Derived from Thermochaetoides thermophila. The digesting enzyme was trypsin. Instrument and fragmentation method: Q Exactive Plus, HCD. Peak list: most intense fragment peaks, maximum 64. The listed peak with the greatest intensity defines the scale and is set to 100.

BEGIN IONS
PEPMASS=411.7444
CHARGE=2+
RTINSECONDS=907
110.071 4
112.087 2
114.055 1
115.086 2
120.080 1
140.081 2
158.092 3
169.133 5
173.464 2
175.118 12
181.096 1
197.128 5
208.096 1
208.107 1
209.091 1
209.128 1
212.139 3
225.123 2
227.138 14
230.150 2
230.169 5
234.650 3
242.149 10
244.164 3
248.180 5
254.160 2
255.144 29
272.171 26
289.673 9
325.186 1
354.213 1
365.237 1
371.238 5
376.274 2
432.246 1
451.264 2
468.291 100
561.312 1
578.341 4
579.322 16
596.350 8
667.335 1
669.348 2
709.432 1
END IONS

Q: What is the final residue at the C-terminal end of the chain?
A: Arginine, i.e. R.

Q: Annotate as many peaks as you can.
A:
- 175.118: y1+ +R
- 272.171: y2+ +P
- 371.238: y3+ +V
- 468.291: y4+ +P
- 234.650: y4++
- 596.350: y5+ +Q
- 709.432: y6+ +L
- 114.055: b1+ +[Acetyl]-A
- 227.138: b2+ +L
- 158.092: y1-NH3+
- 254.160: y2-H2O+
- 255.144: y2-NH3+
- 354.213: y3-NH3+
- 451.264: y4-NH3+
- 579.322: y5-NH3+
- 209.128: b2-H2O+
- 169.133: int PV-CO
- 197.128: int PV
- 242.149: int LQ
- 325.186: int QPV
- 112.087: imm(R-NH3)

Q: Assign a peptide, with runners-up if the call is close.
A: {"[Acetyl]-ALQPVPR": 0.99}